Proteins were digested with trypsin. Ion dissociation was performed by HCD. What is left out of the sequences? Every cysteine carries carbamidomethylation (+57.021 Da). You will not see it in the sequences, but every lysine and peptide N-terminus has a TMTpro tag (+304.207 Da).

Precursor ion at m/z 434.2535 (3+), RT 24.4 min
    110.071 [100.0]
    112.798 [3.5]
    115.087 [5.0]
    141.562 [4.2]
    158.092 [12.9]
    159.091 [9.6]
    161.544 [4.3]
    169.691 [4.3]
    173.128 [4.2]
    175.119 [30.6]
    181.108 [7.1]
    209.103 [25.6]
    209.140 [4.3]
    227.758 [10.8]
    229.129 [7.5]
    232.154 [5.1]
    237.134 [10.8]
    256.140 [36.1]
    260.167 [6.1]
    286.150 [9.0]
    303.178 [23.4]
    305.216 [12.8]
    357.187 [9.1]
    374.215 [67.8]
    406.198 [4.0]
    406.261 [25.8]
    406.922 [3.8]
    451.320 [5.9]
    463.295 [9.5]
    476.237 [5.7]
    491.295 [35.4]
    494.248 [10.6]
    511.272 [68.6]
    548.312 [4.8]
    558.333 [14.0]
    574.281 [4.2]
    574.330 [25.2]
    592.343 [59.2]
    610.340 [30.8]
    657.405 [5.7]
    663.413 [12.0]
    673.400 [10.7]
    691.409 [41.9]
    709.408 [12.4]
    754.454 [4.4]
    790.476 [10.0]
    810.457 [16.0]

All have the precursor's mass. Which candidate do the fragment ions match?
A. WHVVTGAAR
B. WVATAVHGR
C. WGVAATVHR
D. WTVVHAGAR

D: WTVVHAGAR.

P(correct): 0.99
Peak identities:
- 110.071: imm(H)
- 158.092: y1-NH3
- 159.091: imm(W)
- 175.119: y1
- 181.108: internal-HA-CO
- 209.103: internal-HA
- 209.140: internal-VH-CO
- 229.129: y2-NH3
- 237.134: internal-VH
- 256.140: y5 2+
- 286.150: y3-NH3
- 303.178: y3
- 305.216: tag ion
- 357.187: y4-NH3
- 374.215: y4
- 463.295: a1
- 491.295: b1
- 494.248: y5-NH3
- 511.272: y5
- 574.330: b2-H2O
- 592.343: b2
- 610.340: y6
- 663.413: a3
- 673.400: b3-H2O
- 691.409: b3
- 709.408: y7
- 790.476: b4
- 810.457: y8